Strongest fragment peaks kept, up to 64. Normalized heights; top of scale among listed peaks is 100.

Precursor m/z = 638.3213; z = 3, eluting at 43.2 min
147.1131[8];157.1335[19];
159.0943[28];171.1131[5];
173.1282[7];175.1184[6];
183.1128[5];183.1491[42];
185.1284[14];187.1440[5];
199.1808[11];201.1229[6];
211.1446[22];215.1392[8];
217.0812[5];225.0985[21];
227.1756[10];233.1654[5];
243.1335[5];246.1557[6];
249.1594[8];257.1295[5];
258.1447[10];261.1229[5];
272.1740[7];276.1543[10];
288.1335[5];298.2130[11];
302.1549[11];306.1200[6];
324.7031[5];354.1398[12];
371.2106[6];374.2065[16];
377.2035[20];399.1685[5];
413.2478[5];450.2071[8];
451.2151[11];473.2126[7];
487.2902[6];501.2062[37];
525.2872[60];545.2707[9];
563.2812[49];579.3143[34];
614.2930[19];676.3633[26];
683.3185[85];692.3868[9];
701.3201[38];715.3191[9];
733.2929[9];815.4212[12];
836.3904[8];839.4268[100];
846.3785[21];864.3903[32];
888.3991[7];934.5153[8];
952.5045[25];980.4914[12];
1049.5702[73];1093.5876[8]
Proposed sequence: HSEFISYPIYLWTEK
ID confidence: 99%
Mods: none; Calculated mass: 1911.9407 Da; Share of listed intensity explained: 74%; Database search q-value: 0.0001
Labelled peaks: 147.11 y1 | 159.09 Imm-W | 173.13 internal-IS-CO | 183.11 internal-IS-H2O | 183.15 internal-PI-CO | 201.12 internal-IS | 211.14 internal-PI | 217.08 internal-SE | 225.10 b2 | 258.14 y2-H2O | 261.12 internal-YP | 276.15 y2 | 288.13 internal-WT | 354.14 b3 | 374.21 internal-YPI | 377.20 y3 | 473.21 a4 | 487.29 internal-PIYL | 501.21 b4 | 525.29 y8++ | 545.27 y4-H2O | 563.28 y4 | 614.29 b5 | 676.36 y5 | 683.32 b6-H2O | 701.32 b6 | 836.39 a7 | 839.43 y6 | 846.38 b7-H2O | 864.39 b7 | 934.52 y7-H2O | 952.50 y7 | 1049.57 y8

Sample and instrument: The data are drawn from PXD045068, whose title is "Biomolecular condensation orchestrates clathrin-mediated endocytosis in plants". Source organism: Arabidopsis thaliana. Recorded for this sample: strain: PSB-D; material: cell suspension culture. enzyme=trypsin. Acquisition instrument: Q Exactive.